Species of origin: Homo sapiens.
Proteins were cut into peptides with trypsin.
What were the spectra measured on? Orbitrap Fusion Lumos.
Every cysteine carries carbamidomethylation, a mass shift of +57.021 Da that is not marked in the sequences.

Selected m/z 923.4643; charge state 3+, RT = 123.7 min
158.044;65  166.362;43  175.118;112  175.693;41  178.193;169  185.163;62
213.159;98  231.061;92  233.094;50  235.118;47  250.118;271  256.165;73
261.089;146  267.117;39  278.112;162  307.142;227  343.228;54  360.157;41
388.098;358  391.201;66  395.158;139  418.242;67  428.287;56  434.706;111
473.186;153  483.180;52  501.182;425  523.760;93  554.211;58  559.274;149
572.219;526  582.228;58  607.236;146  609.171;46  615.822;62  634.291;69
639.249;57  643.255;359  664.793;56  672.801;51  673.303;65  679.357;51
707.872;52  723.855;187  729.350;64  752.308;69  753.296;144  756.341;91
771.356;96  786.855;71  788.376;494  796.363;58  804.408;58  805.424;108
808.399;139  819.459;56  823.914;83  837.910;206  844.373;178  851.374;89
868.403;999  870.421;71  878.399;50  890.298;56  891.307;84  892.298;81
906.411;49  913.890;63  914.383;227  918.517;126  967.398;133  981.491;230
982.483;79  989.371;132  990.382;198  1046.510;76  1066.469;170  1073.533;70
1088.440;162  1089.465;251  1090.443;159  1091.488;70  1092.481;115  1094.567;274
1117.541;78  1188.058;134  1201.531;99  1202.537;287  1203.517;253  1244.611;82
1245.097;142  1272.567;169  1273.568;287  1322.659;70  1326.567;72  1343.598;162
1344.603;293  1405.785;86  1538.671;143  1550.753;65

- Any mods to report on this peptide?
  None to report.

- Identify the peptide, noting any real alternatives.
  MEIVDHALHALTDEVIIPHSGWER
Estimated probability: 98%
Also possible: none found

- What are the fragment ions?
  175.12 y1 | 634.29 y5 | 771.36 y6 | 868.40 y7 | 434.71 y7++ | 981.49 y8 | 1094.57 y9 | 261.09 b2 | 796.36 b7 | 1046.51 b9 | 523.76 b9++ | 1117.54 b10 | 559.27 b10++ | 615.82 b11++ | 723.86 b13++ | 788.38 b14++ | 837.91 b15++ | 851.37 y7-NH3 | 233.09 a2

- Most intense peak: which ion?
  The signal at m/z 868.403 is annotated y7: the last 7 residues (PHSGWER), charge 1+.

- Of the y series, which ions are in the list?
  y1, y5, y6, y7, y8 and y9.